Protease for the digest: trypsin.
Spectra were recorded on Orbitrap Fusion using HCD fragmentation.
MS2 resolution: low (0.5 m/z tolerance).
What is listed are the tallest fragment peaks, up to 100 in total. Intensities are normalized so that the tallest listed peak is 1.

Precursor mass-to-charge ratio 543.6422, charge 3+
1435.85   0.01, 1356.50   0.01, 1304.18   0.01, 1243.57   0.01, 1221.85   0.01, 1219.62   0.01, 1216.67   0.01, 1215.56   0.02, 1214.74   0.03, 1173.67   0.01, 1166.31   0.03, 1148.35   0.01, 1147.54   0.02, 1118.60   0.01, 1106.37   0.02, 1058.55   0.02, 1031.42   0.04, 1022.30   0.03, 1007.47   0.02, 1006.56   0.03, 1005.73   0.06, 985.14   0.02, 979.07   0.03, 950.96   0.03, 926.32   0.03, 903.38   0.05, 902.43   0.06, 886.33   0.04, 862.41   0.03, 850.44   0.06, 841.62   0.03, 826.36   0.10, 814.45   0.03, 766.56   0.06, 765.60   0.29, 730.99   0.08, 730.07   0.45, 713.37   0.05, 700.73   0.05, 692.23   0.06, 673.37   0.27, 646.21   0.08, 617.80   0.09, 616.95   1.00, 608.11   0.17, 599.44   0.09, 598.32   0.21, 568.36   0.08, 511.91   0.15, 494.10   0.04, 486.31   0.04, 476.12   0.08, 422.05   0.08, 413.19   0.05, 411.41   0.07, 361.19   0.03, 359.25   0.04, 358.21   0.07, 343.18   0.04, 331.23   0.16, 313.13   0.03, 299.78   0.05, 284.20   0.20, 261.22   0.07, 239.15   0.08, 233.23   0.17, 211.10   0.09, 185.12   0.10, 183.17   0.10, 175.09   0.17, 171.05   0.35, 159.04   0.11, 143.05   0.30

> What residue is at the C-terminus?
Arginine, written R.

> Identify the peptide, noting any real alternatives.
VALLPLFQAETDRR
Posterior probability: 99%

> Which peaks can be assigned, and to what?
m/z 616.95: y10++
m/z 730.07: y12++
m/z 171.05: b2
m/z 143.05: a2
m/z 765.60: y13++
m/z 673.37: y11++
m/z 284.20: b3
m/z 175.09: y1
m/z 608.11: y10-H2O++ or y10-NH3++
m/z 331.23: y2
m/z 511.91: y8++
m/z 568.36: y9++
m/z 313.13: y2-H2O
m/z 1022.30: y8